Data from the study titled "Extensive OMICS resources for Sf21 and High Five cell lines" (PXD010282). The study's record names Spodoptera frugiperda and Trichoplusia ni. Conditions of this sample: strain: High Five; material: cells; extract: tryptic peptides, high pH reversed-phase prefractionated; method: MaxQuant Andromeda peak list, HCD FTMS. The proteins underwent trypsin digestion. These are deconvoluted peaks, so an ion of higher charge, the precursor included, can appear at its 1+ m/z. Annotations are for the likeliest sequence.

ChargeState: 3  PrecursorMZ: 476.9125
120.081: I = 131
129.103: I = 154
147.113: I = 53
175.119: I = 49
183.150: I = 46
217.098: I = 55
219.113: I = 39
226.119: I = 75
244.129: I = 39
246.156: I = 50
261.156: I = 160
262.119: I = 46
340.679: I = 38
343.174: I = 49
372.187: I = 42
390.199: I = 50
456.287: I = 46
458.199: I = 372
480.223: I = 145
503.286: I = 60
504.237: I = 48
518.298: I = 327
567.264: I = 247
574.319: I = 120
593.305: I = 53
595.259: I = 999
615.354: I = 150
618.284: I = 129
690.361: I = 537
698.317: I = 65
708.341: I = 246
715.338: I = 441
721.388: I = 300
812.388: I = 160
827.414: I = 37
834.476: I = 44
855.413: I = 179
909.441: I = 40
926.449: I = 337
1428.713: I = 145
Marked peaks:
147.113 → y1+
261.156 → y2+
390.199 → y3+
503.286 → y4+
574.319 → y5+
721.388 → y6+
834.476 → y7+
343.174 → b3+
458.199 → b4+
595.259 → b5+
708.341 → b6+
855.413 → b7+
926.449 → b8+
129.103 → y1-H2O+
244.129 → y2-NH3+
372.187 → y3-H2O+
567.264 → a5+
827.414 → a7+
219.113 → internal FA
120.081 → immonium F
Top candidate: RADDHIFALENK
Confidence: near certain, 99%
Modifications: none | Mass error: -0.0 ppm | Share of listed intensity explained: 58% | From protein: Probable prefoldin subunit 6 (LOC113505957, A0A7E5WVT9) | Protein positions: 89-100